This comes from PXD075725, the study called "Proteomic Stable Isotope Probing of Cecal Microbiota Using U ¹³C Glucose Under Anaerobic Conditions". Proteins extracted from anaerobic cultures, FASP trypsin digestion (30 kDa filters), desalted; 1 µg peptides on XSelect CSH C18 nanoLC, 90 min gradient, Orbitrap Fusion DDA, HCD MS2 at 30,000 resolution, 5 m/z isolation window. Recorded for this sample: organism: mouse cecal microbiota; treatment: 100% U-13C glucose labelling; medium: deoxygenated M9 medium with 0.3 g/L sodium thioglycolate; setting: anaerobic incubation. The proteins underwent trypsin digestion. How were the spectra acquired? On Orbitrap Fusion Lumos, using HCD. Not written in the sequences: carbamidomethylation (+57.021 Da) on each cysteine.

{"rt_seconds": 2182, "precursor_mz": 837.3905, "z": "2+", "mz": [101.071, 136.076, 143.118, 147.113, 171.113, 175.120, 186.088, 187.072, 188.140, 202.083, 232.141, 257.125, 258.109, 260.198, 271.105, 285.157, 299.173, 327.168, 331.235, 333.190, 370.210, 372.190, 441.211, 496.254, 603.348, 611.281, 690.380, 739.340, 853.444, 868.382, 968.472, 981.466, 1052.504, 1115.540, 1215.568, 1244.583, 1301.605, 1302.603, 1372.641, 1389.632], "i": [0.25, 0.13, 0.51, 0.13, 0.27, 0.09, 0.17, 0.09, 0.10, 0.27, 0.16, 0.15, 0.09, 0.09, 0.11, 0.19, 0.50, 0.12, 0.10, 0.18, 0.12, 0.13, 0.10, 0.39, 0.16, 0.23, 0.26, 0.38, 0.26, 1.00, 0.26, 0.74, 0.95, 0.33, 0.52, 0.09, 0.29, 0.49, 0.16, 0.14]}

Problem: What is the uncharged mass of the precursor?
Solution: Result 1672.766 Da; calc: (m/z − 1.00728) × 2.

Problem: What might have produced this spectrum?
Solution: GLNSSYAIEQDYTGR - 99%

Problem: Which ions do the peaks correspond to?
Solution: 101.07 [imm. Q], 136.08 [imm. Y], 143.12 [a2], 171.11 [b2], 175.12 [y1], 202.08 [internal-NS], 232.14 [y2], 258.11 [internal-EQ], 285.16 [b3], 333.19 [y3], 372.19 [b4], 441.21 [b5-H2O], 496.25 [y4], 611.28 [y5], 739.34 [y6], 868.38 [y7], 981.47 [y8], 1052.50 [y9], 1215.57 [y10], 1302.60 [y11], 1389.63 [y12]
Looks chimeric with: IGQAGEFDYSGSQALK (2+, m/z 835.90): 147.11 [y1], 260.20 [y2], 299.17 [b3], 331.24 [y3], 370.21 [b4], 603.35 [y6], 690.38 [y7], 853.44 [y8], 968.47 [y9], 1115.54 [y10], 1244.58 [y11], 1301.61 [y12], 1372.64 [y13]